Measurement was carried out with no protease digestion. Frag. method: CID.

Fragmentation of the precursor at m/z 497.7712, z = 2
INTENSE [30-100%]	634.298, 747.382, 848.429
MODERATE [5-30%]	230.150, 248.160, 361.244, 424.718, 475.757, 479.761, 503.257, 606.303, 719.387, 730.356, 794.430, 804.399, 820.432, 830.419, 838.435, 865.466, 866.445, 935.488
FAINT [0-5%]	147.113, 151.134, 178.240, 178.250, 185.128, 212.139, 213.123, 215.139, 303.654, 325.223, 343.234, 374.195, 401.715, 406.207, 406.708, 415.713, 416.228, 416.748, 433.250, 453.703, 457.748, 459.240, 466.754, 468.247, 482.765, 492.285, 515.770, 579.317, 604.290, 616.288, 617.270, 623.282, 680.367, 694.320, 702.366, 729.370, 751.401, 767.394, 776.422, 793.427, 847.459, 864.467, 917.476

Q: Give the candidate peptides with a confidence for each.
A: RASTLAM(+15.99)TK
Posterior probability: 99%
Not ruled out: none found

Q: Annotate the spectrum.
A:
747.38 b7
848.43 b8
719.39 a7
248.16 y2
830.42 b8-H2O
424.72 b8++
230.15 y2-H2O
838.44 y8
820.43 a8
730.36 b7-NH3
147.11 y1
767.39 y7
415.71 b8-H2O++
729.37 b7-H2O
215.14 TL internal
579.32 y5
416.23 b4
680.37 y6
374.20 b7++
185.13 LA internal

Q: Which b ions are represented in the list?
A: b4, b7 and b8.

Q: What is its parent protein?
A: Golgin subfamily A member 3 (GOLGA3, Q08378), residues 200 to 208.

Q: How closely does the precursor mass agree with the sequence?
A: That is an error of +0.1 ppm, since the calculated m/z is 497.7711.